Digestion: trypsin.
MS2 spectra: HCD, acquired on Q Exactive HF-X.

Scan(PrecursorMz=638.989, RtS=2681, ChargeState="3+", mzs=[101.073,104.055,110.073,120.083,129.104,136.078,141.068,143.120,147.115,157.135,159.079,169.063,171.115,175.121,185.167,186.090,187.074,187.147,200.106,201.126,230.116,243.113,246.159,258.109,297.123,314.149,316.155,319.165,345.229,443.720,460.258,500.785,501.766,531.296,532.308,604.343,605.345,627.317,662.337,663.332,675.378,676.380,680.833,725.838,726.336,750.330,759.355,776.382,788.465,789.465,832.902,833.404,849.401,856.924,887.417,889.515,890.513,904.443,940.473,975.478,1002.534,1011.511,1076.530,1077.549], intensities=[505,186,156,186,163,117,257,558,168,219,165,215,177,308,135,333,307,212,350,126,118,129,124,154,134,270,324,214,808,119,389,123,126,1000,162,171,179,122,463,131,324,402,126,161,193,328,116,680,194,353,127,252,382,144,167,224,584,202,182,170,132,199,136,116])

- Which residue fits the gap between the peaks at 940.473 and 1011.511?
  The peaks are 71.038 apart, matching alanine (A) with residue mass 71.037.

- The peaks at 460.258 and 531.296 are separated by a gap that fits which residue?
  Peak-to-peak difference 71.038; matches alanine (A), residue mass 71.037.

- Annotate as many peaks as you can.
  {"Imm-Q": 101.073, "Imm-M": 104.055, "Imm-H": 110.073, "Imm-F": 120.083, "internal GL-CO": 143.120, "b2-NH3+": 169.063, "internal GL": 171.115, "y1+": 175.121, "b2+": 186.090, "internal AQ": 200.106, "internal NQ": 243.113, "b3-NH3+": 297.123, "b3+": 314.149, "y3+": 345.229, "y8-H2O++": 443.720, "y4+": 460.258, "y5+": 531.296, "b11++": 627.317, "y6+": 662.337, "y12++": 680.833, "y7-NH3+": 759.355, "y7+": 776.382, "y15-NH3++": 856.924, "y8-NH3+": 887.417, "y8+": 904.443, "b8+": 940.473, "y9+": 975.478, "b9+": 1011.511, "y10+": 1076.530}

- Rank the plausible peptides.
    ANQLQHFTAQNMADGLR	confident
Looks chimeric with: ADAQTLATALGDK/2 at m/z 637.84, with y1+ 147.115, b2+ 187.074, b3+ 258.109, y3+ 319.165, y7+ 675.378, y8+ 788.465, y9+ 889.515